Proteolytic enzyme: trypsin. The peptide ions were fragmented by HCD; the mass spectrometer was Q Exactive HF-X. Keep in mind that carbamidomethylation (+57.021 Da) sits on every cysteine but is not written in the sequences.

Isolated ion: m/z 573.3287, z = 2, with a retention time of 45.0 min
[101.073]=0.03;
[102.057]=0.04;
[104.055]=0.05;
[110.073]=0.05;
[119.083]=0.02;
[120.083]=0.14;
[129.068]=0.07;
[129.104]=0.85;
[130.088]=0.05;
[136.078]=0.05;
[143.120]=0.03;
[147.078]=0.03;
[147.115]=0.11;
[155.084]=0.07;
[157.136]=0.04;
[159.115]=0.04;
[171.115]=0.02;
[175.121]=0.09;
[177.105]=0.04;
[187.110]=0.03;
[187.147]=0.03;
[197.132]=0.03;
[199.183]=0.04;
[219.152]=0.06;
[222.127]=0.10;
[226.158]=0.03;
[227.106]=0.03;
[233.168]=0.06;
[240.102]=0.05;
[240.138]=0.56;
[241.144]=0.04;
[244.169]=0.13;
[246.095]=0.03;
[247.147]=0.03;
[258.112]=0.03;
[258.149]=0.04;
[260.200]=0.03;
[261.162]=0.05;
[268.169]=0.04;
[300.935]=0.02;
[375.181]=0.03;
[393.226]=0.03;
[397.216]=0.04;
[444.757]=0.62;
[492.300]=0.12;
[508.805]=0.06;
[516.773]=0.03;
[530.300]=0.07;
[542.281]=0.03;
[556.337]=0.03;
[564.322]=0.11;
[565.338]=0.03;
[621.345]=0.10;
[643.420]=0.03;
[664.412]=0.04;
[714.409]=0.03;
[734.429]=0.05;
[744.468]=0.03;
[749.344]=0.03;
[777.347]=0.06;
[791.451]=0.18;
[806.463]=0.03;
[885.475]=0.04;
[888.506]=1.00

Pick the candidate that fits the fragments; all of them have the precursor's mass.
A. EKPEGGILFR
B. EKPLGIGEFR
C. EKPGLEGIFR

Option: C; peptide: EKPGLEGIFR. Matching b and y ions: 6 for A, 7 for B and 9 for C.

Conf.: confident, 99%
Marked peaks: 102.057 -> a1, 120.083 -> imm. F, 143.120 -> internal GL-CO, 155.084 -> internal PG, 171.115 -> internal GL, 175.121 -> y1, 226.158 -> internal KP, 233.168 -> internal IF-CO, 240.138 -> b2-H2O, 258.149 -> b2, 261.162 -> internal IF, 268.169 -> internal PGL, 397.216 -> internal PGLE, 444.757 -> y8^2, 492.300 -> y4, 508.805 -> y9^2, 564.322 -> p-H2O^2, 621.345 -> y5, 734.429 -> y6, 791.451 -> y7, 888.506 -> y8